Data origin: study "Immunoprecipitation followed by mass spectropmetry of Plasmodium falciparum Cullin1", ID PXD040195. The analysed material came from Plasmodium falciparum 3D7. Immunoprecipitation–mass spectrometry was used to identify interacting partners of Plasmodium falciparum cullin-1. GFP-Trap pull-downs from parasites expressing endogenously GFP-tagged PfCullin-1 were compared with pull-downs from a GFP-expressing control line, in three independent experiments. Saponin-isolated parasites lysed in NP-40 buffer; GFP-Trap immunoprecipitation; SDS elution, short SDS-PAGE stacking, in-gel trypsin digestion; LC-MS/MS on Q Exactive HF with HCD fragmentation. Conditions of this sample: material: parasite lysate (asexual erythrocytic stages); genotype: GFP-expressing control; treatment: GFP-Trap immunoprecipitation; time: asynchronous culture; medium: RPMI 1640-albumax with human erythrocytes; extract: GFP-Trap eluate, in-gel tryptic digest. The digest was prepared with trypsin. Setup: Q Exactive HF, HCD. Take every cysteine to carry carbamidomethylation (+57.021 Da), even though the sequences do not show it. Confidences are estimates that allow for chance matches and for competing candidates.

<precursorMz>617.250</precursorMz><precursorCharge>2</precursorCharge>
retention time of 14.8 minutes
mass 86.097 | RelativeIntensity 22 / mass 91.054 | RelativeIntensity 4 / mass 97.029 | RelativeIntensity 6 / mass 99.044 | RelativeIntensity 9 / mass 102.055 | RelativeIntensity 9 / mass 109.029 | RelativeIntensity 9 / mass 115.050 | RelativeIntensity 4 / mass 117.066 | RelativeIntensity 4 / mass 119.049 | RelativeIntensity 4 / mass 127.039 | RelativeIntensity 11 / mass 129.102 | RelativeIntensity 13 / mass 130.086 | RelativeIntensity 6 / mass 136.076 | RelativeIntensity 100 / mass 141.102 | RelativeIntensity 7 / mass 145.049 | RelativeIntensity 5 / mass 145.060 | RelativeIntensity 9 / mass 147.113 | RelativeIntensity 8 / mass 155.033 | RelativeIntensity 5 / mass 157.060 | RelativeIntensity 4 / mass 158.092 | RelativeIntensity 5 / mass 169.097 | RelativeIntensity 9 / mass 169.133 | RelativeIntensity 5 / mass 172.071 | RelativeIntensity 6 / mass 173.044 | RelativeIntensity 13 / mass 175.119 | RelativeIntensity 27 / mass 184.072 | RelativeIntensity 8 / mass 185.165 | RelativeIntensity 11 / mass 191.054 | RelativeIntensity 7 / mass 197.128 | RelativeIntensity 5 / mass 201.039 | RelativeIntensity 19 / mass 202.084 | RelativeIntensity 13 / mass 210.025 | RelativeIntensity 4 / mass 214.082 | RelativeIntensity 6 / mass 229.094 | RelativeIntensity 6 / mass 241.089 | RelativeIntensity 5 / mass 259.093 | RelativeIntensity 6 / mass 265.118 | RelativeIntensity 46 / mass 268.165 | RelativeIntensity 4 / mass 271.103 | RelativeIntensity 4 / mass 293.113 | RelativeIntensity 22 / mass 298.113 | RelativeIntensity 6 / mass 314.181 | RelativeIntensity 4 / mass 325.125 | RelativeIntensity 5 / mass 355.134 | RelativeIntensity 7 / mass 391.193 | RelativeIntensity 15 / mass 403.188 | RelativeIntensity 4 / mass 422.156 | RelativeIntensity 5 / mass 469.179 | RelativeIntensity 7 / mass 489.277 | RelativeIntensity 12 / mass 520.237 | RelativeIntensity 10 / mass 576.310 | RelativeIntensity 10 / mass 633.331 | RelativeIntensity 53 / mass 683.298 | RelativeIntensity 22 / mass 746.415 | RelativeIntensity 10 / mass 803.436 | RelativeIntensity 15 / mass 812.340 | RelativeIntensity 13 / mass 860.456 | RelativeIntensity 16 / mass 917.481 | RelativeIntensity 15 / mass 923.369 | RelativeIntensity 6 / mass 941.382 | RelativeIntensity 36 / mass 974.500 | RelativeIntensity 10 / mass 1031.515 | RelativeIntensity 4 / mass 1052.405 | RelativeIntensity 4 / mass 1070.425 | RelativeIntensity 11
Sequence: YEEEYESER
P(correct): 0.99
PTMs: none; Calculated mass: 1232.4833 Da; Bond coverage: 7 of 8; Source protein: 60S ribosomal protein L7, putative (PF3D7_0307200, O97250); Taxon: Plasmodium falciparum; Observed mass: 1232.485 Da; Stretches of unproven order: S7-E8
Fragment matches: 175.12: y1; 391.19: y3; 520.24: y4; 683.30: y5; 812.34: y6; 941.38: y7; 1070.43: y8; 293.11: b2; 422.16: b3; 158.09: y1-NH3; 923.37: y7-H2O; 265.12: a2; 259.09: internal EE; 102.06: immonium E; 136.08: immonium Y